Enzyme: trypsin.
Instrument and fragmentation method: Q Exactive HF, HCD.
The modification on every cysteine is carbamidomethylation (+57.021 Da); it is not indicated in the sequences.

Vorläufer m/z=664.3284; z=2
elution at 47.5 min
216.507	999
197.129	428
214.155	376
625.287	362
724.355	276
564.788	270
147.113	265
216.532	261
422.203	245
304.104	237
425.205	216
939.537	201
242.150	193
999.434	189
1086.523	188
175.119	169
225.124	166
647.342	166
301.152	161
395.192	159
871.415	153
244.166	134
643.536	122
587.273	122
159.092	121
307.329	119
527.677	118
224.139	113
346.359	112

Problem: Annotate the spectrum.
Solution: 147.113 y1 +K, 425.205 y3 +YD, 625.287 y5 +AE, 724.355 y6 +V, 871.415 y7 +F, 1086.523 y9 +NT, 242.150 b2 +QL, 224.139 b2-H2O, 225.124 b2-NH3, 214.155 a2

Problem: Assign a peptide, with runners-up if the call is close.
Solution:
1) QLNTFVAEYDK [0.99]

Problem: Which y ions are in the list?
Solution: y1, y3, y5, y6, y7 and y9.

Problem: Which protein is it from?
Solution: Nesprin-2 (SYNE2, F1MF78), residues 3043 to 3053.

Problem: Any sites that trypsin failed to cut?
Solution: No missed sites.